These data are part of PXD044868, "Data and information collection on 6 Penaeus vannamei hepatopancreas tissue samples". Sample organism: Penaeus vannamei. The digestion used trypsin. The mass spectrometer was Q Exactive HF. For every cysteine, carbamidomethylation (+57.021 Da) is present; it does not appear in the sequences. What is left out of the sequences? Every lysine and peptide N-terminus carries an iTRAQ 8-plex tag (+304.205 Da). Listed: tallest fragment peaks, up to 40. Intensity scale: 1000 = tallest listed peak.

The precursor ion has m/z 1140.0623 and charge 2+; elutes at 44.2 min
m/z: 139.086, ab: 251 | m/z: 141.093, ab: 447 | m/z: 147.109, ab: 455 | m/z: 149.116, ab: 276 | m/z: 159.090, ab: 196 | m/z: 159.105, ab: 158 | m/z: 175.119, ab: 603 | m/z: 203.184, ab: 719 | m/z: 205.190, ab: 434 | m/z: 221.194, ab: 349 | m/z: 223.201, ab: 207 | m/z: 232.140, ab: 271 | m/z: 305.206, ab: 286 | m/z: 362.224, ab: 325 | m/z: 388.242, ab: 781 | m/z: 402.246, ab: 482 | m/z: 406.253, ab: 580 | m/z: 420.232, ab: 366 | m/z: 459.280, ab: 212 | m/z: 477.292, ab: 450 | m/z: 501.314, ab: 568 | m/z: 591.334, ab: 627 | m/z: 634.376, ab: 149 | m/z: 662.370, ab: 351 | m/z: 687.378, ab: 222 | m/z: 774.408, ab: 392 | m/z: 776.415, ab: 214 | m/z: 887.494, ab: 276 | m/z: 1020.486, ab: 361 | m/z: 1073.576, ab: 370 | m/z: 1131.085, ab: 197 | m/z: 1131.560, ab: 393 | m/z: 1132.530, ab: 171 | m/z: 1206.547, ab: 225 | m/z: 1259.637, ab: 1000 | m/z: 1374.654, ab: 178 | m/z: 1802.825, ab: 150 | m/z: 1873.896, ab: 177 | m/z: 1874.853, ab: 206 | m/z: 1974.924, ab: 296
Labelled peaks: 175.119 (y(1)); 232.140 (y(2)); 402.246 (y(4)); 501.314 (y(5)); 687.378 (y(7)); 774.408 (y(8)); 887.494 (y(9)); 1073.576 (y(10)); 1259.637 (y(12)); 1374.654 (y(13)); 1802.825 (y(17)); 477.292 (b(2)); 591.334 (b(3)); 662.370 (b(4)); 776.415 (b(5)); 1020.486 (b(7)); 1206.547 (b(9)); 459.280 (b(2)-H2O); 1131.560 (prec-NH3++); 159.090 (immonium W)
Proposed sequence: TANANEDGEWLSGEVGIGR, 99%
Formula: C89[13C]7H151N28[15N]O35
Monoisotopic mass: 2278.1133 Da
Precursor error: -1.4 ppm
Taxon: Penaeus vannamei
Specificity: one end was not made by the enzyme
Residues whose order the peaks leave open: T1-A2, G8-E9, G13-E14, G16-I17